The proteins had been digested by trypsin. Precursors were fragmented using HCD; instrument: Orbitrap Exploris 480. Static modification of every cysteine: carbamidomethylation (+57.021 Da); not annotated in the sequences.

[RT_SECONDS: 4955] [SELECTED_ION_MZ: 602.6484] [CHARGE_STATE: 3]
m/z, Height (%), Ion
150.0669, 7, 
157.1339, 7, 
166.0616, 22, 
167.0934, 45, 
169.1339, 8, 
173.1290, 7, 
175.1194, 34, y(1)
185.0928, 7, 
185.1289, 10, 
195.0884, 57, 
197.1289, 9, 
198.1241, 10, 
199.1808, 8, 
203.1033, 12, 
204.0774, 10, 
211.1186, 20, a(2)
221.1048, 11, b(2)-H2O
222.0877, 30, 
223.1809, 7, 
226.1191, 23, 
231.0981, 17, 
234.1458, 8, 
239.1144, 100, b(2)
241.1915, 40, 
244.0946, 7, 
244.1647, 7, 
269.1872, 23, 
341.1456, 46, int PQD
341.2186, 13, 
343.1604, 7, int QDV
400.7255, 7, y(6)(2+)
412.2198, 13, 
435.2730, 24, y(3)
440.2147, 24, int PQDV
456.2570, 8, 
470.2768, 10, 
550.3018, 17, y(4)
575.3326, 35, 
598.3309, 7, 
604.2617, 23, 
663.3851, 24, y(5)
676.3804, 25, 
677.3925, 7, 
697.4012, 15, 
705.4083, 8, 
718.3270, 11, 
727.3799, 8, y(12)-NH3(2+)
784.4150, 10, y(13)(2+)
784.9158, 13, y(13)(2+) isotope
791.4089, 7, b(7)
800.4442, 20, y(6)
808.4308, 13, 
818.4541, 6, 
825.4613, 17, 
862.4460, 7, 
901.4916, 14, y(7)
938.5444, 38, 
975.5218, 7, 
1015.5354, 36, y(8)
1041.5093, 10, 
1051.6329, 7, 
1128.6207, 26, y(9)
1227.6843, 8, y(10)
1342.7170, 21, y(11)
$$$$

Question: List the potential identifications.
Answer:
- THPQDVINTHLDFLR, 0.99

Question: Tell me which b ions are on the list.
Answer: b2 and b7.

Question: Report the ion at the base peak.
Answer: The signal at m/z 239.1144 corresponds to b(2), namely the first 2 residues (TH), charge 1+.

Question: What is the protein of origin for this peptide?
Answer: Homocysteine S-methyltransferase (692944, Q2F5Q8), residues 43 to 57.